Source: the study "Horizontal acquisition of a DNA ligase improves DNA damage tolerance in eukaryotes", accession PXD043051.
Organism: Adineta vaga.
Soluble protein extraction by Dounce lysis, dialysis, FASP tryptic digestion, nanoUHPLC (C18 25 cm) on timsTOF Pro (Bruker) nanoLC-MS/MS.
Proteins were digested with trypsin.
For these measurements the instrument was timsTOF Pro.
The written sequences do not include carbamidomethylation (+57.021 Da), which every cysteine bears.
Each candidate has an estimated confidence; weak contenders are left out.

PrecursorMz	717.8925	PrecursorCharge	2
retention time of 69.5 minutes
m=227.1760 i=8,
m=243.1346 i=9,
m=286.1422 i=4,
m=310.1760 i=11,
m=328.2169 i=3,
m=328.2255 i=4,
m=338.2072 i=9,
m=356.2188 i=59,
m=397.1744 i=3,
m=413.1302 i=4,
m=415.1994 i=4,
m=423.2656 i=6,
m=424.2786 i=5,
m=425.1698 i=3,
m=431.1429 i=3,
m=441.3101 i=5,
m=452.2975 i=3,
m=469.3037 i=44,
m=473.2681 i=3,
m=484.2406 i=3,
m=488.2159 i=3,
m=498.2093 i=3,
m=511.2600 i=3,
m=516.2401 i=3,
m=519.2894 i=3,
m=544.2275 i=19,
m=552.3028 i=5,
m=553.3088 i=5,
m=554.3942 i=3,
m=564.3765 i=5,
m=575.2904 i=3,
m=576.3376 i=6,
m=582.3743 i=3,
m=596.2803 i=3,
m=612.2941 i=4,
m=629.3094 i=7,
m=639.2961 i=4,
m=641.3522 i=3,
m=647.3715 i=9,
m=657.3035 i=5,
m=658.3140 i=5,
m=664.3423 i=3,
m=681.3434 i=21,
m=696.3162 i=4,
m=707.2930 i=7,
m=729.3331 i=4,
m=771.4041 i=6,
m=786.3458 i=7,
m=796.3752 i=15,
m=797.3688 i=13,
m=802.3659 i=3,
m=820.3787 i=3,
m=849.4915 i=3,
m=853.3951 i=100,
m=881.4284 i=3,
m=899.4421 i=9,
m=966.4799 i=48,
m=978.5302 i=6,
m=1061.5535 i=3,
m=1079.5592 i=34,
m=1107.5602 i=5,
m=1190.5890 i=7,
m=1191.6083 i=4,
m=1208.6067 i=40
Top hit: IIELIGDEELYK
Match probability: 99%
Mods: none
Theoretical neutral mass: 1433.7654 Da
Precursor mass error: +3.5 ppm
Bond coverage: 9 of 11
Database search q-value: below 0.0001
Protein match: Eukaryotic translation initiation factor 3 subunit A (EDS130_LOCUS12163, A0A814CT57)
Protein positions: 653-664
Order not fixed by the main ion series: Y11-K12
Explained peaks:
- 227.18: b2
- 243.13: IE internal
- 286.14: IGD internal
- 310.18: y2
- 328.23: a3
- 338.21: b3-H2O
- 356.22: b3
- 423.27: y3
- 431.14: GDEE internal
- 441.31: a4
- 469.30: b4
- 552.30: y4
- 564.38: b5-H2O
- 681.34: y5
- 796.38: y6
- 853.40: y7
- 966.48: y8
- 1061.55: y9-H2O
- 1079.56: y9
- 1190.59: y10-H2O
- 1208.61: y10